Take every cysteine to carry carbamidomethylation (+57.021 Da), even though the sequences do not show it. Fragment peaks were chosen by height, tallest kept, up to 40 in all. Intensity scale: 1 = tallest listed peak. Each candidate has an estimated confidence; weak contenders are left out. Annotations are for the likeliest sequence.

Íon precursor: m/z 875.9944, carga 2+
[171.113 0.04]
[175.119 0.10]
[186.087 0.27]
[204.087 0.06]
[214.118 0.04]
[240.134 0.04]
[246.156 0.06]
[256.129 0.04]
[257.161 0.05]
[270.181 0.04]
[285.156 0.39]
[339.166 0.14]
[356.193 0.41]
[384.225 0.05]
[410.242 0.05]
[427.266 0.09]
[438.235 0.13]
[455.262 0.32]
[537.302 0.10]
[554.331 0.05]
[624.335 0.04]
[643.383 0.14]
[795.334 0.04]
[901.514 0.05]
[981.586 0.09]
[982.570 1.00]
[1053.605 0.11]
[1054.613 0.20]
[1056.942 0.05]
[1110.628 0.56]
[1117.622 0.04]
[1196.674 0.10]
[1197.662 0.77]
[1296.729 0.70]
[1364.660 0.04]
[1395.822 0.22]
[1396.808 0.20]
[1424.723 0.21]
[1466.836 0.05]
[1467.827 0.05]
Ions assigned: 175.119 (y1), 246.156 (y2), 643.383 (y6), 982.570 (y9), 1053.605 (y10), 1110.628 (y11), 1197.662 (y12), 1296.729 (y13), 1466.836 (y15), 186.087 (b2), 285.156 (b3), 356.193 (b4), 455.262 (b5), 554.331 (b6), 339.166 (b4-NH3), 438.235 (b5-NH3), 537.302 (b6-NH3), 624.335 (b7-NH3), 257.161 (a3), 427.266 (a5), 171.113 (internal VA), 214.118 (internal NV), 270.181 (internal VAV), 384.225 (internal NVAV), 1467.827 (y15 M+1)
Leading candidate: ANVAVVSGAPLQ(+0.98)GQLVAR
Match confidence: 95%
Modifications: deamidation on Q12 | Molecular formula: C76H131N23O24 | Bond coverage: 11 of 17 | Protein: Syntenin-1 (SDCBP, O00560) | Precursor neutral mass: 1749.974 Da

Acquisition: Biological source: Homo sapiens. Virotrap traps protein complexes inside HIV-1 GAG-based virus-like particles released from HEK293T cells, avoiding cell lysis. Particles were purified and analysed by LC-MS/MS for several GAG-bait fusions (A20 with and without TNF, FADD, MYD88, NEMO, RNF41, TANK) against 19 unrelated control experiments. Small-molecule targets were also trapped using a GAG-eDHFR bait with methotrexate-linked simvastatin, tamoxifen or reversine versus DMSO. Recorded for this sample: strain: HEK293T; material: virus-like particles; genotype: GAG-eDHFR bait; treatment: vehicle (DMSO). The proteins were cleaved with trypsin. The fragmentation method was HCD.